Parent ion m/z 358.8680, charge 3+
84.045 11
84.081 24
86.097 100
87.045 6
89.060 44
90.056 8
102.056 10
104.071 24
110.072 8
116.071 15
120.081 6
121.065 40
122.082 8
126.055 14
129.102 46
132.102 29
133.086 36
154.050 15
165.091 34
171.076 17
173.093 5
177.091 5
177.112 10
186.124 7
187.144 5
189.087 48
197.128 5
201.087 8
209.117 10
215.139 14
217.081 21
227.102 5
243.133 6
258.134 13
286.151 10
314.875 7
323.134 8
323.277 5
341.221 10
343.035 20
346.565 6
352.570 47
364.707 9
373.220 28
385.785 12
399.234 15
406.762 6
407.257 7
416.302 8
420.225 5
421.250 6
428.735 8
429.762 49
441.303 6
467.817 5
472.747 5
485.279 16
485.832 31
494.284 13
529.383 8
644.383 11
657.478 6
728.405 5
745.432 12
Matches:
#1 SELTKRNNL [99%]
Calculated monoisotopic mass: 1073.5829 Da
Precursor mass error: -0.7 ppm
Matched intensity: 38%
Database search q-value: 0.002
Protein match: Signal-regulatory protein beta-1 (SIRPB1, O00241)
Location: 93-101
Species: Homo sapiens
Neutral mass: 1073.582 Da
Fragment matches:
m/z 84.045: immonium E-H2O
m/z 84.081: immonium K-NH3
m/z 86.097: immonium L/I
m/z 102.056: immonium E
m/z 132.102: y1
m/z 189.087: a2
m/z 217.081: b2
m/z 364.707: y6-NH3++
m/z 373.220: y6++
m/z 421.250: y7-NH3++
m/z 429.762: y7++
m/z 485.279: y8-H2O++
m/z 494.284: y8++
m/z 644.383: y5
m/z 728.405: y6-NH3
m/z 745.432: y6

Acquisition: Sample origin: Homo sapiens. Prep note: protease digestion skipped. Mass spectrometer Q Exactive, fragmentation HCD.